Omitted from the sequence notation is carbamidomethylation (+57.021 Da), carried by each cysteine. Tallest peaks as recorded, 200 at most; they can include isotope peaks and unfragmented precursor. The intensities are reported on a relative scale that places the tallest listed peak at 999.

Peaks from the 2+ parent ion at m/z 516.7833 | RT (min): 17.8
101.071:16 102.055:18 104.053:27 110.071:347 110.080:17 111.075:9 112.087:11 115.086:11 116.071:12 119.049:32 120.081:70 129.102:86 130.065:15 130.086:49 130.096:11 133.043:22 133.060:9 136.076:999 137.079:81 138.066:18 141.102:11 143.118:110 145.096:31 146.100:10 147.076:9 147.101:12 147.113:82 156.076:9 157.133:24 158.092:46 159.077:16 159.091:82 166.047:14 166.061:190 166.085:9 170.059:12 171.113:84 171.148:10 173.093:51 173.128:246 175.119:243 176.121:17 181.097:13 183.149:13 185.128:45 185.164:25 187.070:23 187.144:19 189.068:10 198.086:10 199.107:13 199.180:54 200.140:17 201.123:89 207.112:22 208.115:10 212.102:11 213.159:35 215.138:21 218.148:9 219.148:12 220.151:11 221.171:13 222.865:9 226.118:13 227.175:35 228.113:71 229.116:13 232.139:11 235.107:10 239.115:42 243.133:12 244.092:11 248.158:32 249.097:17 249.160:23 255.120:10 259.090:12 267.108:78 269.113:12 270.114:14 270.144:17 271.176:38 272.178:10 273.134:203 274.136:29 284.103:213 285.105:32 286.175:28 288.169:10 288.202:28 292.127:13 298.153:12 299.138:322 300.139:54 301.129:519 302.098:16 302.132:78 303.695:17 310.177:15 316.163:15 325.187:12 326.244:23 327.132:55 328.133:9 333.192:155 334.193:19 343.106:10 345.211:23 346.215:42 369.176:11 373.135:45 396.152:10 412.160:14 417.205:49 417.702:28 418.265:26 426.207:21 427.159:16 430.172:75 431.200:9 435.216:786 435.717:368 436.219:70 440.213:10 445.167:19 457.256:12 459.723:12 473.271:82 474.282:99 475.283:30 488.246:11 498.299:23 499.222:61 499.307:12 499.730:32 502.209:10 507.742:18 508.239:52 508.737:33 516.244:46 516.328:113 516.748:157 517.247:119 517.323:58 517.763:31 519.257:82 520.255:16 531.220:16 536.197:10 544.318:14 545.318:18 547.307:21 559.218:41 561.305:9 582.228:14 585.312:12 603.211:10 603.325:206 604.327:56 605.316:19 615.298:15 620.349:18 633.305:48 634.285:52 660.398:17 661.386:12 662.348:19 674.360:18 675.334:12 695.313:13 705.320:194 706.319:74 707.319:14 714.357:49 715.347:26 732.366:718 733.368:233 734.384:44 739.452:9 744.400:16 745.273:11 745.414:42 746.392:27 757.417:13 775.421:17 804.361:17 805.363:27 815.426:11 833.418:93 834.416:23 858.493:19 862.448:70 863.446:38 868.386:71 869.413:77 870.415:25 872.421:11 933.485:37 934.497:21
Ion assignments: imm(E) at 102.06 | y1-H2O at 129.10 | y1-NH3 at 130.09 | a2 at 143.12 | y1 at 147.11 | b2 at 171.11 | y2 at 248.16 | y4 at 418.27 | y5 at 547.31 | b6 at 615.30 | y6 at 660.40 | y7-H2O at 757.42 | y7 at 775.42 | y8 at 862.45 | y8 isotope at 863.45 | y9 at 933.49
Interpretation: VASDIEGITK (prob. 0.90)
Modified residues: none | Matched intensity: 6% | Cleavages seen: 8 of 9 | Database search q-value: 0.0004 | Measured neutral mass: 1031.552 Da
Looks chimeric with: YHEEWIR/2 at m/z 516.75, with y1 at 175.12 | y2 at 288.20 | b2 at 301.13 | b3 at 430.17 | y3 at 474.28 | y4 at 603.33 | y5 at 732.37

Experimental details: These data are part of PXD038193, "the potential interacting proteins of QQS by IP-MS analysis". The sample was prepared from Arabidopsis thaliana. The study looks for proteins that interact with QQS in Arabidopsis anthers at flower stages 12-15. Anthers from plants overexpressing tagged QQS (35S:QQS-Flag or 35S:QQS-GFP) and from wild type were immunoprecipitated with anti-FLAG or anti-GFP and analysed by MS. Wild type serves as the background control for each tag. Anthers at flower stages 12-15 were collected; proteins were immunoprecipitated via the FLAG or GFP tag and analysed by LC-MS/MS on an LTQ instrument. The sample: material: anthers; time: flower stage 12-15; genotype: wild type; extract: anti-FLAG immunoprecipitation. The sample was digested using trypsin. Instrument = LTQ; fragmentation = HCD.